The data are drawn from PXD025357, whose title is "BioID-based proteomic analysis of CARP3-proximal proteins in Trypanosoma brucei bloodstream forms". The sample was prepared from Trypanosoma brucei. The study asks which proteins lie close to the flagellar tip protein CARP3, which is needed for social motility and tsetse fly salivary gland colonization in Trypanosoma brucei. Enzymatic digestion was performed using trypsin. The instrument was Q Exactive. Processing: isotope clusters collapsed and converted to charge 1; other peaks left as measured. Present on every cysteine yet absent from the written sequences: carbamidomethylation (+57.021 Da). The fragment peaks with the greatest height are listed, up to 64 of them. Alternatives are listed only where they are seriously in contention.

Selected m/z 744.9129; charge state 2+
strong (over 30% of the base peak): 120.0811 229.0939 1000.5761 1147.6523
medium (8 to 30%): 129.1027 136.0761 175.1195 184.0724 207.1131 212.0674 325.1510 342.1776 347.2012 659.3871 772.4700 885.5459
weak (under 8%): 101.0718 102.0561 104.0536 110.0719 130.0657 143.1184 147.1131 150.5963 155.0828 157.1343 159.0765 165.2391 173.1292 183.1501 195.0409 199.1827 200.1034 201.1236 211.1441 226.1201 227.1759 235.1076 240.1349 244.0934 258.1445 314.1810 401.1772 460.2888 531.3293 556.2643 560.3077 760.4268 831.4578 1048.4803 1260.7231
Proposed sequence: NNIFDLLQAIATR
Match confidence: 0.99
Formula: C66H109N19O20; Monoisotopic mass: 1487.8096 Da; Error: +1.1 ppm; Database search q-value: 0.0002; From protein: mitogen-activated protein kinase kinase (Tb08.11J15.920, Q57YJ6); Residues: 277-289; Taxon: Trypanosoma brucei; Neutral mass: 1487.811 Da; Stretches of unproven order: A11-T12
Identified fragments:
m/z 101.0718: immonium Q
m/z 120.0811: immonium F
m/z 175.1195: y1
m/z 199.1827: internal-LL-CO
m/z 200.1034: internal-QA
m/z 212.0674: b2-NH3
m/z 227.1759: internal-LL
m/z 229.0939: b2
m/z 314.1810: a3
m/z 325.1510: b3-NH3
m/z 342.1776: b3
m/z 347.2012: y3
m/z 460.2888: y4
m/z 531.3293: y5
m/z 659.3871: y6
m/z 772.4700: y7
m/z 885.5459: y8
m/z 1000.5761: y9
m/z 1147.6523: y10
m/z 1260.7231: y11